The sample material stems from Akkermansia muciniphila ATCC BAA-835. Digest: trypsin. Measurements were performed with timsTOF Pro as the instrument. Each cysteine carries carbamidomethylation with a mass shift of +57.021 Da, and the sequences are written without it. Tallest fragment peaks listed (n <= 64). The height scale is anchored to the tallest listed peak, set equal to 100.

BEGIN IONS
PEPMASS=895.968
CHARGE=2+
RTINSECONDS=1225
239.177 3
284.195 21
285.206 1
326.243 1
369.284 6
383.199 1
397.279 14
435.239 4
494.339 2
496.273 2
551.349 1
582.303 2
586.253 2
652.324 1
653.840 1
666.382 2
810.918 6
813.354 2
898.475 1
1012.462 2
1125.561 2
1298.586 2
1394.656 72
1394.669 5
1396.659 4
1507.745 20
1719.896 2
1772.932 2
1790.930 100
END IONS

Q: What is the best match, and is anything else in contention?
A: AVLLPGDLSDEVFCKK (confidence 0.99)

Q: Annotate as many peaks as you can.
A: b3 (284.195) | VLL internal (326.243) | a4 (369.284) | b4 (397.279) | y3 (435.239) | b5 (494.339) | b6 (551.349) | y4 (582.303) | b7 (666.382) | y14++ (810.918) | y8 (1012.462) | y9 (1125.561) | y12 (1394.656) | y13 (1507.745) | y15 (1719.896) | p (1790.930)